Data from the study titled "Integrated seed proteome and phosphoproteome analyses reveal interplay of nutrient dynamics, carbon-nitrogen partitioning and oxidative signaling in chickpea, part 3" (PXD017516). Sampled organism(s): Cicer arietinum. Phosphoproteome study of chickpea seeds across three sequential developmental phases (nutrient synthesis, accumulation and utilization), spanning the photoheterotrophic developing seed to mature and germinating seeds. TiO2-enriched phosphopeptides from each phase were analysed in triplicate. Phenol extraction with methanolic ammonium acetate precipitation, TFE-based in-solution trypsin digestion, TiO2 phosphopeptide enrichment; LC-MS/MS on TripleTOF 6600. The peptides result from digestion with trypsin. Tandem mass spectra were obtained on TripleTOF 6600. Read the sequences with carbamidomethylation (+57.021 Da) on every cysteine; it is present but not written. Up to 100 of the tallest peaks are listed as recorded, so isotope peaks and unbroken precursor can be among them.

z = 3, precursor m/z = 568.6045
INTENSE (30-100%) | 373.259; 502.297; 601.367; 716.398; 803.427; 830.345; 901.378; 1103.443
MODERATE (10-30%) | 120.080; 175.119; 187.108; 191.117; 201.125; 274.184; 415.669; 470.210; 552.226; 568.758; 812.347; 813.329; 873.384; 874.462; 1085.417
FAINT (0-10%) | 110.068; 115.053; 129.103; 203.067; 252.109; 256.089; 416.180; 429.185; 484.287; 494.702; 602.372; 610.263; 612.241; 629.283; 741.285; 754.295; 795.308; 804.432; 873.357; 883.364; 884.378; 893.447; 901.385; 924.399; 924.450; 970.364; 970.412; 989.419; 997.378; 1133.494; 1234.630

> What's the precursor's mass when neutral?
Computed: 1702.792 Da. Method: (m/z − 1.00728) × 3.

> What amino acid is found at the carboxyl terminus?
R, that is, arginine.

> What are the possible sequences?
AFNHTGSDASDVEVVR - 99%

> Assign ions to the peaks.
Imm-F (120.080), y1 (175.119), a2 (191.117), int. SD (203.067), int. NH (252.109), y2 (274.184), y3 (373.259), b8^2+ (415.669), b4 (470.210), y4-H2O (484.287), b10^2+ (494.702), y4 (502.297), b11^2+ (552.226), y5 (601.367), y5 13C (602.372), b6-H2O (610.263), y6 (716.398), y7 (803.427), y7 13C (804.432), b8-H2O (812.347), b8-NH3 (813.329), b8 (830.345), a9 (873.384), y8 (874.462), b9-H2O (883.364), b9 (901.378), b10-H2O (970.412), b11-H2O (1085.417), b11 (1103.443)

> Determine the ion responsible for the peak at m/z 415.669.
That peak, m/z 415.669, is b8^2+: the first 8 residues (AFNHTGSD), charge 2+.

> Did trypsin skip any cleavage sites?
No missed sites.

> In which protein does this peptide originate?
histone acetyltransferase (LOC101504326, A0A1S2XN96), residues 153 to 168.

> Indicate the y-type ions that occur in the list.
y1, y2, y3, y4, y5, y6, y7 and y8.